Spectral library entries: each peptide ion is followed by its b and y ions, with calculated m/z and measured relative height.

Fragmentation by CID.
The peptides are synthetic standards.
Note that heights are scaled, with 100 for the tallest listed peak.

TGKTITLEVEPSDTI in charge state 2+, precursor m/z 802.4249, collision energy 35
348.177|2% y3+
358.221|1% b7++
388.219|2% b4+
435.209|2% y4+
501.303|18% b5+
532.261|88% y5+
536.798|4% b10++
585.324|2% b11++
602.351|12% b6+
628.840|4% b12++
661.304|32% y6+
686.354|12% b13++
715.435|42% b7+
723.390|3% y13++
736.878|21% b14++
760.372|14% y7+
844.477|18% b8+
889.415|27% y8+
943.546|57% b9+
1002.499|8% y9+
1072.589|100% b10+
1103.547|14% y10+
1169.641|2% b11+
1216.631|2% y11+
1256.673|2% b12+
1317.678|2% y12+
1371.700|7% b13+

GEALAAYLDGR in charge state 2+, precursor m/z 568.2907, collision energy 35
187.071|8% b2+
232.140|13% y2+
258.108|23% b3+
347.167|34% y3+
371.193|22% b4+
439.740|2% y8++
442.230|40% b5+
460.251|41% y4+
475.259|13% y9++
513.267|49% b6+
623.315|85% y5+
676.330|37% b7+
694.352|100% y6+
765.389|92% y7+
789.414|37% b8+
878.473|16% y8+
904.441|14% b9+
949.510|11% y9+
961.463|2% b10+

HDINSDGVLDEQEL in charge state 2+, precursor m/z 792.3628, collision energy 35
261.145|2% y2+
366.177|2% b3+
370.154|2% b7++
389.203|9% y3+
476.230|2% b9++
480.220|9% b4+
518.246|5% y4+
533.744|5% b10++
567.252|7% b5+
598.265|5% b11++
633.273|35% y5+
662.294|15% b12++
682.279|18% b6+
726.815|100% b13++
739.301|11% b7+
746.357|55% y6+
838.369|69% b8+
845.425|7% y7+
902.447|11% y8+
951.453|58% b9+
1017.474|9% y9+
1066.480|20% b10+
1104.505|9% y10+
1195.523|15% b11+
1218.548|4% y11+
1323.581|22% b12+

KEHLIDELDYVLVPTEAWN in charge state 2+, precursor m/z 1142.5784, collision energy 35
621.372|1% b5+
717.320|47% y6+
736.399|2% b6+
784.422|2% b13++
816.389|8% y7+
865.441|1% b7+
929.473|4% y8+
947.993|2% b16++
978.525|3% b8+
983.512|6% b17++
1028.541|4% y9+
1076.552|12% b18++
1093.552|6% b9+
1191.604|2% y10+
1256.616|7% b10+
1355.684|14% b11+
1468.768|16% b12+
1567.837|100% b13+

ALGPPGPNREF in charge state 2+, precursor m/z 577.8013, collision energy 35
166.086|1% y1+
185.128|2% b2+
242.150|3% b3+
295.129|2% y2+
339.203|2% b4+
408.704|7% y7++
430.741|4% b9++
436.255|2% b5+
451.230|3% y3+
457.230|94% y8++
485.741|100% y9++
493.277|6% b6+
495.262|19% b10++
542.283|7% y10++
565.273|2% y4+
662.326|9% y5+
704.373|2% b8+
719.347|6% y6+
816.400|24% y7+
860.474|4% b9+
913.453|4% y8+
970.474|10% y9+
989.516|3% b10+

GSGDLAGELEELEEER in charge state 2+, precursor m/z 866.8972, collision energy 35
304.162|5% y2+
317.109|3% b4+
430.193|6% b5+
433.204|10% y3+
501.230|9% b6+
558.252|2% b7+
562.247|22% y4+
652.304|2% y11++
675.331|20% y5+
687.294|10% b8+
708.846|6% y12++
766.360|1% y13++
794.870|2% y14++
800.378|13% b9+
804.373|27% y6+
929.421|9% b10+
933.416|44% y7+
1046.500|54% y8+
1058.464|9% b11+
1171.548|13% b12+
1175.543|16% y9+
1232.564|100% y10+
1300.590|10% b13+
1303.601|44% y11+
1416.685|5% y12+
1429.633|5% b14+
1558.676|4% b15+

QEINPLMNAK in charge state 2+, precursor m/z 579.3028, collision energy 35
258.108|5% b2+
332.193|11% y3+
394.210|11% y7++
450.752|11% y8++
463.233|21% y4+
485.235|5% b4+
673.370|100% y6+
787.413|32% y7+
900.497|21% y8+